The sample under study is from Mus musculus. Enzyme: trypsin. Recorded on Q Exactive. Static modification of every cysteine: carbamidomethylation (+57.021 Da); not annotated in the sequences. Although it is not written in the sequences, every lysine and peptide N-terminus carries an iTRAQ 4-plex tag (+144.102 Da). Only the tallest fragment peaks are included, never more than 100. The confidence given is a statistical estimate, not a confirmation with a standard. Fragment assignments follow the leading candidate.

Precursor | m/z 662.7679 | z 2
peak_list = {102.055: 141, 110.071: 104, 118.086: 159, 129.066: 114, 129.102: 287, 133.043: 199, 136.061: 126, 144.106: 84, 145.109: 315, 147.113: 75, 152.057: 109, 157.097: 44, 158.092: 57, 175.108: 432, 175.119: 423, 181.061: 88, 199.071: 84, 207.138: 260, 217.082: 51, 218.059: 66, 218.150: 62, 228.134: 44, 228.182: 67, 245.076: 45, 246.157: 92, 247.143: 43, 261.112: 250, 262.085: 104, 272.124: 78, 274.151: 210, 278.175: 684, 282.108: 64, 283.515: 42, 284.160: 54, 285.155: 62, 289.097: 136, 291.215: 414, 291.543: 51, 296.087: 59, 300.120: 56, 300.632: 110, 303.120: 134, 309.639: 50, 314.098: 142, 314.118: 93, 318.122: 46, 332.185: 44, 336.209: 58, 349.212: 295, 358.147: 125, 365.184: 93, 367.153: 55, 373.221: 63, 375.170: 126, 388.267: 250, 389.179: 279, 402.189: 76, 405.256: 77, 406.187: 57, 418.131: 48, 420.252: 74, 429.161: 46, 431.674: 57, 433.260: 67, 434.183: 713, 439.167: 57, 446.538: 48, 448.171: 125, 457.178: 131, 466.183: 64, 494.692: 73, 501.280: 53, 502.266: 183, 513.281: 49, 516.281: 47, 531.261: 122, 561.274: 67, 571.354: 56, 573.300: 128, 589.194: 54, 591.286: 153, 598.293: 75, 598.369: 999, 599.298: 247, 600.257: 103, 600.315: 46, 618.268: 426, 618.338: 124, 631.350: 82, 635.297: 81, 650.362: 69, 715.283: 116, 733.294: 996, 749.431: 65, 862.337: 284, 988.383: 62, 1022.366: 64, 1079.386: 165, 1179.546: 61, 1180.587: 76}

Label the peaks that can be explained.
{"y1 +V": 118.086, "y2 +G": 175.108, "b1 +E": 274.151, "b2 +C": 434.183, "b4 +PS": 618.268, "b5 +D": 733.294, "b6 +E": 862.337, "b7 +C": 1022.366, "b8 +G": 1079.386, "y2-H2O": 157.097, "y3-H2O": 228.134, "y4-H2O": 285.155, "b4-H2O": 600.257, "b5-H2O": 715.283, "a1": 246.157, "a2": 406.187, "PSD-H2O internal": 282.108, "CGA internal": 289.097, "PSD internal": 300.120, "PSDE internal": 429.161, "PSDEC internal": 589.194, "Imm-E": 102.055, "Imm-C(cam)": 133.043, "tag ion": 145.109}

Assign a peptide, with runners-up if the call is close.
1) ECPSDECGAGV	high

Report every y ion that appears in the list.
y1 and y2.